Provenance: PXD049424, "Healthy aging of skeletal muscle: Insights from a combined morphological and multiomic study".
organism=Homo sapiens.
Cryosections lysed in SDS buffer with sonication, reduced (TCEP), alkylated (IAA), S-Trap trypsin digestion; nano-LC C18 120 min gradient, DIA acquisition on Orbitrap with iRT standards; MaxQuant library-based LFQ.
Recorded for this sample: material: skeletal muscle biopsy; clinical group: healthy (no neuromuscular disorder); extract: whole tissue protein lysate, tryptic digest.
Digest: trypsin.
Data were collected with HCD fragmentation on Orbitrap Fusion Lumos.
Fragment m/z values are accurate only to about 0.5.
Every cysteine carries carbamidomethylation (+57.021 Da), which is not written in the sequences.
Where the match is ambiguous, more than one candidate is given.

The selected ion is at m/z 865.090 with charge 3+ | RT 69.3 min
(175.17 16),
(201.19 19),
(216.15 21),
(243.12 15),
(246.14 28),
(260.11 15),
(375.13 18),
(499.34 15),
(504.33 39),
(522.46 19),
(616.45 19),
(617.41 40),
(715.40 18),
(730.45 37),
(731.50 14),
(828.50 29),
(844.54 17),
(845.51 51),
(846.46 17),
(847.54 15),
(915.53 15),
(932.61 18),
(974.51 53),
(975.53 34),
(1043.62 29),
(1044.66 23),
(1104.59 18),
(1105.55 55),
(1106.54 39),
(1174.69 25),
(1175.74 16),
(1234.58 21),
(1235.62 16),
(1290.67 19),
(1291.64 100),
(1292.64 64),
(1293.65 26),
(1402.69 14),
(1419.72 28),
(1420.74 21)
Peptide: KKLETDISQMQGEMEDILQ[Deamidated]EAR
Match probability: 0.98
Mods: deamidation on Q19; Explained intensity: 82%; Bonds covered: 17 of 21; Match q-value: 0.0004; Protein: Myosin-2 (MYH2, Q9UKX2); Position in protein: 1734-1755; Observed mass: 2592.248 Da
Peak labels: [(175.17, "y(1)"), (246.14, "y(2)"), (375.13, "y(3)"), (504.33, "y(4)"), (617.41, "y(5)"), (730.45, "y(6)"), (845.51, "y(7)"), (974.51, "y(8)"), (1105.55, "y(9)"), (1234.58, "y(10)"), (1291.64, "y(11)"), (1419.72, "y(12)"), (499.34, "b(4)"), (715.40, "b(6)"), (828.50, "b(7)"), (915.53, "b(8)"), (1043.62, "b(9)"), (522.46, "b(9)²⁺"), (932.61, "b(16)²⁺"), (1402.69, "y(12)-NH3"), (1174.69, "b(10) or b(20)²⁺"), (731.50, "y(6) iso1"), (846.46, "y(7) iso1"), (975.53, "y(8) iso1"), (1044.66, "b(9) iso1"), (1106.54, "y(9) iso1"), (1235.62, "y(10) iso1"), (1292.64, "y(11) iso1"), (1420.74, "y(12) iso1")]